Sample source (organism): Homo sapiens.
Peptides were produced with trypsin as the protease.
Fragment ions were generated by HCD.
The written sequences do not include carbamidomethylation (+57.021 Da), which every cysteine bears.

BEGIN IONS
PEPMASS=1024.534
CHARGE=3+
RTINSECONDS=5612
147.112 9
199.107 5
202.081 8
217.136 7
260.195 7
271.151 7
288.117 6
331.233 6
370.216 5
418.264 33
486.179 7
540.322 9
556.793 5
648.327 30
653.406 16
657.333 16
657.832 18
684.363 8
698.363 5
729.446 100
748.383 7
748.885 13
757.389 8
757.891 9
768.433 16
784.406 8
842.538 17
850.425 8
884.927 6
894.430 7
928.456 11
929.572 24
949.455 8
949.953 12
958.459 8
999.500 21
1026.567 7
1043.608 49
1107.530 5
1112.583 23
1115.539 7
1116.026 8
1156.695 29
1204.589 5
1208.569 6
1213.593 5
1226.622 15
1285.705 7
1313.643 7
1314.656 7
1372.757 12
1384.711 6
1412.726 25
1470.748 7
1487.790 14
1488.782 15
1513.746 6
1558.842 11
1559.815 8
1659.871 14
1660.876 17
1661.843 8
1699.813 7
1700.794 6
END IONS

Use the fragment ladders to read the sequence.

Taking the precursor at m/z 1024.534 with its charge of 3+, we get a neutral mass of 3070.580 Da.

y ladder, read from the C-terminal end, beginning with water plus a proton (19.018):
y1 147.112: +128.094 = K
y2 260.195: +113.083 = L/I
y3 331.233: +71.038 = A
y4 418.264: +87.031 = S
y 729.446: +311.182 = a gap (residues unknown)
y 842.538: +113.092 = L/I
y 929.572: +87.034 = S
y 1043.608: +114.036 = N
y 1156.695: +113.087 = L/I
y 1372.757: +216.062 = possibly D + T, or E + S
y 1487.790: +115.033 = D
y 1558.842: +71.052 = A
y 1659.871: +101.029 = T
Mass difference, last y ion to MH+: 1411.72 = a gap (residues unknown)

b series from the N-terminal end, starting value H+ (1.007):
b2 271.151: +270.144 = possibly N + R
b3 370.216: +99.065 = V
b5 540.322: +170.106 = possibly A + V, or G + L/I
b6 653.406: +113.084 = L/I
b7 768.433: +115.027 = D
b8 928.456: +160.023 = C(+57.02)
b9 999.500: +71.044 = A
b10 1112.583: +113.083 = L/I
b11 1226.622: +114.039 = N
b12 1313.643: +87.021 = S
b13 1412.726: +99.083 = V

Together the steps give [gap 270.144]V[gap 170.106]LDCALNSVTAD[gap 216.062]LNSL[gap 311.182]SALK, with each open stretch written as its mass. L = Leu or Ile.

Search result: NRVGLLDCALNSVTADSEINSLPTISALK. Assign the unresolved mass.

Gap 270.144 -> NR (270.144)
Gap 170.106 -> GL (170.106)
Gap 216.062 -> SE (216.075)
Gap 311.182 -> PTI (311.185)
Its calculated mass is 3070.597 Da, and the precursor gives 3070.580.

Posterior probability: 99%
Interpreted peaks:
147.112 y1
260.195 y2
331.233 y3
418.264 y4
729.446 y7
842.538 y8
929.572 y9
1043.608 y10
1156.695 y11
1372.757 y13
1487.790 y14
1558.842 y15
1659.871 y16
271.151 b2
370.216 b3
540.322 b5
653.406 b6
768.433 b7
928.456 b8
999.500 b9
1112.583 b10
556.793 b10²⁺
1226.622 b11
1313.643 b12
657.333 b12²⁺
1412.726 b13
757.389 b14²⁺
850.425 b16²⁺
958.459 b18²⁺
1115.539 b21²⁺
1026.567 y10-NH3
1470.748 y14-NH3
1314.656 y25-NH3²⁺
648.327 b12-H2O²⁺
748.383 b14-H2O²⁺
748.885 b14-NH3²⁺
884.927 b17-H2O²⁺
949.455 b18-H2O²⁺
949.953 b18-NH3²⁺
199.107 internal PT
202.081 internal NS
288.117 internal TAD
657.832 b12²⁺ M+1
757.891 b14²⁺ M+1
1488.782 y14 M+1
1660.876 y16 M+1